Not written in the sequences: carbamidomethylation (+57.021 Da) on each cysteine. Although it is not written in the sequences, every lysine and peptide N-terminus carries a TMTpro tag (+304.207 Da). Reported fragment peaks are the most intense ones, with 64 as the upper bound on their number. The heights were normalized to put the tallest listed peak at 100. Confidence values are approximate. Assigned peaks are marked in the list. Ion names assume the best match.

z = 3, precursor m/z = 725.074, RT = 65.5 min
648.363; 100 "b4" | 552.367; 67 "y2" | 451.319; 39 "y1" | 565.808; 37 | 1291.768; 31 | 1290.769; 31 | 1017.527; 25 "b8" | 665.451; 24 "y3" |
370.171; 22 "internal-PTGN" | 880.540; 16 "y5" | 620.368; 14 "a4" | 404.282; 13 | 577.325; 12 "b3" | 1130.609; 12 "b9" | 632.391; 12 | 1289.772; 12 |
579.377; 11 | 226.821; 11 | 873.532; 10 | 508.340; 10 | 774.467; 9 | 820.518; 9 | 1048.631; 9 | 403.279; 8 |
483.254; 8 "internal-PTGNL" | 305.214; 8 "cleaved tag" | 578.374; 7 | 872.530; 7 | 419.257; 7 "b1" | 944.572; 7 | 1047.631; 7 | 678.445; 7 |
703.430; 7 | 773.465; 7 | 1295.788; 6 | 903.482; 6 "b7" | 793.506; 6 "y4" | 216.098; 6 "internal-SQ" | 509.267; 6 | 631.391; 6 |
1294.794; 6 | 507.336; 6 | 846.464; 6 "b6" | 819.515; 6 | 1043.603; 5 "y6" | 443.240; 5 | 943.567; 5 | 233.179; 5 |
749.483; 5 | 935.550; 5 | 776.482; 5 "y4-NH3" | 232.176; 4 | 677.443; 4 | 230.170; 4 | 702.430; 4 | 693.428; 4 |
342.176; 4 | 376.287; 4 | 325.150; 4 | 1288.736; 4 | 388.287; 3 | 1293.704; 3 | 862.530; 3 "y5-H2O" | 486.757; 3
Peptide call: NTGAPTGNLYSQLTK (99%)
Matched intensity: 52% | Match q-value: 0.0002 | From protein: Fibrinogen C-terminal domain-containing protein (Bd2579, Q6MK34) | Organism: Bdellovibrio bacteriovorus | Observed mass: 2172.200 Da | Order taken from the database: T2-G3, P5-T6

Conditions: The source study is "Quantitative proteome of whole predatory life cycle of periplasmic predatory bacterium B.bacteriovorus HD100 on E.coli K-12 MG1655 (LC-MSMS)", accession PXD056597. Sample organism: Bdellovibrio bacteriovorus HD100. Conditions of this sample: strain: HD100 and K-12 MG1655; material: cell pellet; genotype: wild type; medium: Ca/HEPES buffer. The digesting enzyme was trypsin. These spectra were measured on Orbitrap Fusion Lumos.